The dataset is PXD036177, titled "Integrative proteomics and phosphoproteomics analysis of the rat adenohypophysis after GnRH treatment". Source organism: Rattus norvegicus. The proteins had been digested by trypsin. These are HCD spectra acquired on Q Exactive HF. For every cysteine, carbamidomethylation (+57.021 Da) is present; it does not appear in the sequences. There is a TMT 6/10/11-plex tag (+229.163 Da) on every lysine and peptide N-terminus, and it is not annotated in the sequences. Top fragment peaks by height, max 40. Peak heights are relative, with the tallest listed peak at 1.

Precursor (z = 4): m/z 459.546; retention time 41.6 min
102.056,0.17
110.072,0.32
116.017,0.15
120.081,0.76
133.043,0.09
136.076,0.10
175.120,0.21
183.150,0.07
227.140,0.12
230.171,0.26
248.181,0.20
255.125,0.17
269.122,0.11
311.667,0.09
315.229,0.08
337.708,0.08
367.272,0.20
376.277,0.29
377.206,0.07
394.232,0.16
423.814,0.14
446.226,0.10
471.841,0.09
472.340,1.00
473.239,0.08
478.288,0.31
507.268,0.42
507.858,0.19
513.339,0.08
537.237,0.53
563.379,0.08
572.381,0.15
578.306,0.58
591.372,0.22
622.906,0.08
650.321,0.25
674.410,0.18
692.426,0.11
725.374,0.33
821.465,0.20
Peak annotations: y1 +K 376.28 | y2(2+) +K 367.27 | y3(2+) +I 423.81 | y4(2+) +P 472.34 | y4(3+) 315.23 | y5(2+) +A 507.86 | y6(2+) +E 572.38 | y7(2+) +T 622.91 | b2 +FT 478.29 | b3 +I 591.37 | b4 +T 692.43 | b5 +E 821.47 | b4-H2O 674.41 | a3 563.38 | imm(E) 102.06 | imm(F) 120.08 | whole tag 230.17
Ranked matches: {"FTITEAPIKK": 0.99}
Mods: only the fixed ones
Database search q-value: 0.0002
Protein: Complement component C9 (C9, Q62930)
Protein's organism: Rattus norvegicus
Order not fixed by the main ion series: F1-T2
Probable co-eluting peptide: M(ox)CLFAGFQR, charge 3, m/z 458.90; its peaks: y1 175.12 | y4 507.27 | b2 537.24 | y5 578.31 | b3 650.32 | y6 725.37